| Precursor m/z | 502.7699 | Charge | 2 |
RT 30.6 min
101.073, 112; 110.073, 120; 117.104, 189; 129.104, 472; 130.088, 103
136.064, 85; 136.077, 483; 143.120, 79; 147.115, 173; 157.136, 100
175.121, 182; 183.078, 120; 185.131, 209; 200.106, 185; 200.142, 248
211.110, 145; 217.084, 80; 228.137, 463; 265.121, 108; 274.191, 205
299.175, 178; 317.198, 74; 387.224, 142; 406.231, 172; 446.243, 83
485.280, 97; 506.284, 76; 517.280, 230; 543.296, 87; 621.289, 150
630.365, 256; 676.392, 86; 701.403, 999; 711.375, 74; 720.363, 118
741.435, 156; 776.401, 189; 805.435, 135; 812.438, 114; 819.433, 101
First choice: AQEAVLAM[Oxidation]R 90%
Modifications: oxidation on M8; Formula: C41H73N13O14S; Theoretical neutral mass: 1003.5121 Da; Precursor error: +13.1 ppm; Matched intensity: 14%; Bonds covered: 4 of 8
Peaks accounted for:
101.073, 112 = imm. Q; 110.073, 120 = ?; 117.104, 189 = ?; 129.104, 472 = ?; 130.088, 103 = ?
136.064, 85 = ?; 136.077, 483 = ?; 143.120, 79 = ?; 147.115, 173 = ?; 157.136, 100 = ?
175.121, 182 = y1; 183.078, 120 = b2-17; 185.131, 209 = ?; 200.106, 185 = b2; 200.142, 248 = ?
211.110, 145 = ?; 217.084, 80 = ?; 228.137, 463 = ?; 265.121, 108 = ?; 274.191, 205 = ?
299.175, 178 = ?; 317.198, 74 = ?; 387.224, 142 = ?; 406.231, 172 = ?; 446.243, 83 = ?
485.280, 97 = ?; 506.284, 76 = y4; 517.280, 230 = ?; 543.296, 87 = ?; 621.289, 150 = ?
630.365, 256 = ?; 676.392, 86 = y6; 701.403, 999 = ?; 711.375, 74 = ?; 720.363, 118 = ?
741.435, 156 = y7-64; 776.401, 189 = ?; 805.435, 135 = y7; 812.438, 114 = ?; 819.433, 101 = ?

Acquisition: Sample conditions: material: bacterial cells; medium: meat simulation medium; time: exponential growth phase. Digestion protease: trypsin. These are HCD spectra acquired on Q Exactive HF-X.